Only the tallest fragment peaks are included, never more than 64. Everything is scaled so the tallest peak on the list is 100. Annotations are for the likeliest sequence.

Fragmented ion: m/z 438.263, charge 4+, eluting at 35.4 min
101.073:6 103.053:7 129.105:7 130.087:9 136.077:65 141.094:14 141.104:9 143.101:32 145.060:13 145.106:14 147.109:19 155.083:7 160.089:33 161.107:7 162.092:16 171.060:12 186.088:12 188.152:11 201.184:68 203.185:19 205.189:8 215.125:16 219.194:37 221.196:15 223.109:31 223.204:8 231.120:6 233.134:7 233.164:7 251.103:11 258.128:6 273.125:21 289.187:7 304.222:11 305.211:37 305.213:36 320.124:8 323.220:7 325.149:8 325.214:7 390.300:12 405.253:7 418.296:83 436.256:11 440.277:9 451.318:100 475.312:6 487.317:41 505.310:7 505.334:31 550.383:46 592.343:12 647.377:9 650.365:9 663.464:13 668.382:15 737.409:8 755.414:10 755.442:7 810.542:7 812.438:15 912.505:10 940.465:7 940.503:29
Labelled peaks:
ion	m/z
Y immonium	136.077
int(SG)	145.060
int(GQ)	186.088
int(SY-CO)	223.109
int(SY)	251.103
tag ion	305.211
a1	390.300
b1	418.296
y1	451.318
b2-H2O	487.317
b2	505.334
y2	550.383
y3	663.464
b3	668.382
b4-H2O	737.409
b4	755.414
y4	810.542
b5	812.438
a6	912.505
b6	940.503
Candidates, best first:
1. [iTRAQ8plex]-ISYSGQFLVK[iTRAQ8plex]: 99%
PTMs: an iTRAQ 8-plex tag on the N-terminus and an iTRAQ 8-plex tag on K10
Molecular formula: C68[13C]14H132N18[15N]2O21
Monoisotopic mass: 1749.0286 Da
Matched intensity: 50%
Bond coverage: 9 of 9
Protein: Insulin-like growth factor 2 mRNA-binding protein 1 (Igf2bp1, O88477)
Order not fixed by the main ion series: none

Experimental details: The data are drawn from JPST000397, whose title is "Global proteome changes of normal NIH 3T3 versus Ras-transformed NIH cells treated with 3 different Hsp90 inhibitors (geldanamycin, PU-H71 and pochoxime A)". Sample source (organism): Mus musculus. The sample: material: cultured fibroblast cells; time: 24 h treatment; medium: DMEM with 10% fetal bovine serum; mixed in run: normal NIH-3T3 and Ras-transformed NIH-3T3 cells treated with vehicle (DMSO), geldanamycin, PU-H71 or pochoxime A. The digesting enzyme was trypsin. Instrument for these spectra: TripleTOF 5600.